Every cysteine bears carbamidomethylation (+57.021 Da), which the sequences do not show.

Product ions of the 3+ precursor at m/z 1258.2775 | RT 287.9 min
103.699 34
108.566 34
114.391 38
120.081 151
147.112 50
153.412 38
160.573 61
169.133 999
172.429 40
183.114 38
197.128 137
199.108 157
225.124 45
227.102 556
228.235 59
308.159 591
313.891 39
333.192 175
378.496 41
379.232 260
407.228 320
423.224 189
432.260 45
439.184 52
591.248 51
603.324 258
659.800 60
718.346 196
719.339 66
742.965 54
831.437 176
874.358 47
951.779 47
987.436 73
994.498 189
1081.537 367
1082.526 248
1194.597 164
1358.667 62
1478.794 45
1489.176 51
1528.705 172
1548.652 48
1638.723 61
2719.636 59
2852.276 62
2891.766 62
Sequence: [-17.0265]-QVPVPEPDTYNGIFTTLNFQGNYISYLDGNVWK (prob. 90%)
PTMs: cyclisation to pyroglutamate on the N-terminus
Formula: C176H250N40O53
Theoretical neutral mass: 3771.8097 Da
Precursor error: +0.3 ppm
Matched intensity: 72%
Species: Homo sapiens
Observed mass: 3771.811 Da
Residues whose order the peaks leave open: Q1-P3, P5-I24, G29-N30
Assignments: 120.081: immonium F; 147.112: y1+; 169.133: internal-VP-CO; 183.114: a2+; 197.128: internal-VP; 199.108: internal-PE-CO; 227.102: internal-PE; 308.159: b3+; 333.192: y2+; 379.232: a4+; 407.228: b4+; 423.224: internal-PVPE; 432.260: y3+; 439.184: internal-PEPD; 603.324: y5+; 718.346: y6+; 831.437: y7+; 994.498: y8+; 1081.537: y9+

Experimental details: This one is from Homo sapiens. The digest was prepared with trypsin. The peptide ions were fragmented by HCD.